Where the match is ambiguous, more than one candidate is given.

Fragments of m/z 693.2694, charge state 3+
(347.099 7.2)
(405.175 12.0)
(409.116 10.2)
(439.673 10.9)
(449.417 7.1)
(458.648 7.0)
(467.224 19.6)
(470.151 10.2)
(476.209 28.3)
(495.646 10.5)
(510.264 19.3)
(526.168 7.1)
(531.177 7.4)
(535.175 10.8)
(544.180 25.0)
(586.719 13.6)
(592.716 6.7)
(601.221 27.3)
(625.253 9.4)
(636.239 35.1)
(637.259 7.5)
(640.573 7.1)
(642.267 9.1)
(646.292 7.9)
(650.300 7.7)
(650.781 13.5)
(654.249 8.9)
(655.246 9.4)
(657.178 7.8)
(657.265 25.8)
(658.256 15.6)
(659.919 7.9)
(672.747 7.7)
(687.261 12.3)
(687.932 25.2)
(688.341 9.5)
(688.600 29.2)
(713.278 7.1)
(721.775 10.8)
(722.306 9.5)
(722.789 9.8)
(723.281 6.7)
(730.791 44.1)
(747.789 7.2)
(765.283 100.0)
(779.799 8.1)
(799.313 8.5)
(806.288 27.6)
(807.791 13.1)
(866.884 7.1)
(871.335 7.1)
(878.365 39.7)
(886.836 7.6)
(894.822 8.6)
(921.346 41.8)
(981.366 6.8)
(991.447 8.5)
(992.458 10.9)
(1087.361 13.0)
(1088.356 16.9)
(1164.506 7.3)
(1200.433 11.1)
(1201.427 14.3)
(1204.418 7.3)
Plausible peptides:
  VHTEC[Trioxidation]C[Carbamidomethyl]HGDLLEC[Carbamidomethyl]ADDR (prob. 0.90)
Modified residues: trioxidation on C5, carbamidomethylation on C6 and carbamidomethylation on C13 | Chemical formula: C79H124N26O34S3 | Calculated mass: 2076.7935 Da | Mass error: -3.4 ppm | Matched intensity: 55% | Bond coverage: 11 of 16 | Protein match: Albumin (ALB, P02768) | Location: 265-281 | Protein's organism: Homo sapiens | Neutral mass: 2076.786 Da | Order not shown by the fragments: V1-H2, T3-E4, H7-D9, D16-R17
Peak annotations:
- 347.10: internal C[Carbamidomethyl]AD
- 405.18: y3
- 467.22: b4
- 476.21: y4
- 535.18: b9-H2O++
- 544.18: b9++
- 636.24: y5
- 642.27: y11-NH3++
- 650.78: y11++
- 657.27: b11++
- 687.26: parent-H2O+++
- 730.79: y12++
- 765.28: y6
- 806.29: y13++
- 878.37: y7
- 894.82: b15++
- 921.35: y15++
- 981.37: y16-NH3++
- 991.45: y8
- 1087.36: b9
- 1088.36: b9 iso1
- 1200.43: b10
- 1201.43: b10 iso1

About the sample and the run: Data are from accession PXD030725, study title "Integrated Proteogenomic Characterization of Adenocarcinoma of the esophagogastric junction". The biological material was derived from Homo sapiens. Sample conditions: material: esophagogastric junction tissue. Proteins were digested with trypsin. Instrument for these spectra: autoflex.